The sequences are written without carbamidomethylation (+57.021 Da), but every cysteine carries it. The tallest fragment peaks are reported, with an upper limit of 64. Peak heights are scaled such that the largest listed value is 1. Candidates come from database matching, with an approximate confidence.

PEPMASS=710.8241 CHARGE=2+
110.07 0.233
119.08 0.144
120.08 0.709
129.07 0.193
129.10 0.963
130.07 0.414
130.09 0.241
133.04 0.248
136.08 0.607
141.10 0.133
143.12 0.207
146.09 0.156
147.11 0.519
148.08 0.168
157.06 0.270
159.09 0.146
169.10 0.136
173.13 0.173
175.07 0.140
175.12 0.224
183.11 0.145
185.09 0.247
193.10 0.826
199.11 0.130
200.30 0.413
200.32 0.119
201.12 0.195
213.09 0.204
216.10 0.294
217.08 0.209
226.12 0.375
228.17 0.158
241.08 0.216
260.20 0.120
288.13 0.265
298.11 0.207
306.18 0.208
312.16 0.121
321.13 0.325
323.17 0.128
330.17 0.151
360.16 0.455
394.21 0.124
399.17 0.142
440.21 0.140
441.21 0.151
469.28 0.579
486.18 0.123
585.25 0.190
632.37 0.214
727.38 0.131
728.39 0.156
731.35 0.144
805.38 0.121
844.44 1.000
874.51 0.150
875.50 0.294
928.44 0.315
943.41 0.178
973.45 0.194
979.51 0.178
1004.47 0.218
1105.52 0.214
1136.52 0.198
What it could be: {"EWTCPDGSEVIK": "firm"}
Modifications: only the fixed ones | Elemental formula: C61H93N15O22S | Calculated mass: 1419.6340 Da | Backbone bonds with an ion: 6 of 11 | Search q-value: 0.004 | Source protein: VWFC domain-containing protein (GEV33_008239, A0A8J6LBP4) | Species: Tenebrio molitor | Order not shown by the fragments: E1-W2, P5-D6, G7-V10
Marked peaks:
110.07 0.233 = ?
119.08 0.144 = ?
120.08 0.709 = ?
129.07 0.193 = ?
129.10 0.963 = y1-H2O
130.07 0.414 = ?
130.09 0.241 = y1-NH3
133.04 0.248 = immonium C(cam)
136.08 0.607 = ?
141.10 0.133 = ?
143.12 0.207 = ?
146.09 0.156 = ?
147.11 0.519 = y1
148.08 0.168 = ?
157.06 0.270 = ?
159.09 0.146 = immonium W
169.10 0.136 = ?
173.13 0.173 = ?
175.07 0.140 = ?
175.12 0.224 = ?
183.11 0.145 = ?
185.09 0.247 = ?
193.10 0.826 = ?
199.11 0.130 = ?
200.30 0.413 = ?
200.32 0.119 = ?
201.12 0.195 = ?
213.09 0.204 = ?
216.10 0.294 = ?
217.08 0.209 = ?
226.12 0.375 = ?
228.17 0.158 = ?
241.08 0.216 = ?
260.20 0.120 = y2
288.13 0.265 = a2
298.11 0.207 = b2-H2O
306.18 0.208 = ?
312.16 0.121 = ?
321.13 0.325 = ?
323.17 0.128 = ?
330.17 0.151 = ?
360.16 0.455 = ?
394.21 0.124 = ?
399.17 0.142 = b3-H2O
440.21 0.140 = ?
441.21 0.151 = ?
469.28 0.579 = ?
486.18 0.123 = ?
585.25 0.190 = ?
632.37 0.214 = y6
727.38 0.131 = ?
728.39 0.156 = ?
731.35 0.144 = ?
805.38 0.121 = ?
844.44 1.000 = y8
874.51 0.150 = ?
875.50 0.294 = ?
928.44 0.315 = ?
943.41 0.178 = ?
973.45 0.194 = ?
979.51 0.178 = ?
1004.47 0.218 = y9
1105.52 0.214 = y10
1136.52 0.198 = ?

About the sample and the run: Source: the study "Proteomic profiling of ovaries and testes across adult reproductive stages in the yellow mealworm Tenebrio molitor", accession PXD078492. The sample originates from Tenebrio molitor. Experimental condition: material: ovary; time: 1 days post-eclosion. The proteins were cleaved with trypsin. The mass spectrometer used was Q Exactive HF, with HCD as the fragmentation method.